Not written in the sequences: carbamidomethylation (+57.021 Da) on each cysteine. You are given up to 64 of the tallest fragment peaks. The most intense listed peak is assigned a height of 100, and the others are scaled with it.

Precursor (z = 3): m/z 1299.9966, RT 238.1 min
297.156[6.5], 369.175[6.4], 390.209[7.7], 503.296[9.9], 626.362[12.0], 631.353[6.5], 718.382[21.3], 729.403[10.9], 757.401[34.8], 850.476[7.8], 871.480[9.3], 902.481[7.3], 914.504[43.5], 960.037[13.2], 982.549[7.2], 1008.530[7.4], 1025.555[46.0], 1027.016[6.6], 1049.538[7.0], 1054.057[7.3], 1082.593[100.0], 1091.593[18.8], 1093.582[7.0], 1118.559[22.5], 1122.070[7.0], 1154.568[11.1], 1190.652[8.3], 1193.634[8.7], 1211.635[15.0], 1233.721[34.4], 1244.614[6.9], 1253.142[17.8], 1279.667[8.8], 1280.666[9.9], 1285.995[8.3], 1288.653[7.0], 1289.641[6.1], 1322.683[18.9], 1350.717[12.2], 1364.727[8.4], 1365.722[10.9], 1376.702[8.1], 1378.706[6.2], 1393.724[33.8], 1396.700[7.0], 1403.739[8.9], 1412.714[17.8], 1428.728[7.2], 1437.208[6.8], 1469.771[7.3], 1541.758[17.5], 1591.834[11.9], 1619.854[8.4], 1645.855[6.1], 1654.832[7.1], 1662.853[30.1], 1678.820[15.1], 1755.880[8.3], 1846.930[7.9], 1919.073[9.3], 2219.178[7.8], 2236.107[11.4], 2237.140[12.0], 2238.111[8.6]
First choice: RVEIQMPK[Carbamyl]PAEAPTAPSPAQTLENSEPAPVSQLQSR [0.98]
Mods: carbamylation on K8
Elemental formula: C166H273N49O57S
Precursor mass error: -0.3 ppm
Explained intensity: 67%
Protein: Septin-9 (SEPTIN9, Q9UHD8)
Location: 187-222
Neutral mass: 3896.968 Da
Order not shown by the fragments: R1-Q5, P7-K8, P9-A10, P13-T14, P16-S17, P18-Q20, N24-S25, P27-A28, P29-V30, Q34-R36
Ion assignments:
- 390.209: y3
- 503.296: y4
- 631.353: y5
- 718.382: y6
- 914.504: y8
- 1082.593: y10
- 1211.635: y11
- 1412.714: y13
- 1541.758: y14
- 1654.832: y15
- 1755.880: y16
- 2236.107: y21
- 1118.559: y21(2+)
- 1253.142: y24(2+)
- 1288.653: y25(2+)
- 1437.208: y28(2+)
- 626.362: b5
- 757.401: b6
- 1025.555: b8
- 1193.634: b10
- 1322.683: b11
- 1393.724: b12
- 1591.834: b14
- 1662.853: b15
- 1846.930: b17
- 1280.666: y12-18
- 1244.614: y24-17(2+)
- 1008.530: b8-17
- 1376.702: b12-17
- 1645.855: b15-17
- 729.403: a6
- 1365.722: a12
- 297.156: internal PAQ
- 369.175: internal PAEA

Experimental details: organism=Homo sapiens. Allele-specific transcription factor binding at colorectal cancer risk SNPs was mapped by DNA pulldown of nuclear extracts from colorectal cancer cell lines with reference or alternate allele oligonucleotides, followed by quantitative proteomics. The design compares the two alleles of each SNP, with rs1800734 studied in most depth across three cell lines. Conditions of this sample: strain: LoVo. Digest: trypsin. Ions fragmented via HCD.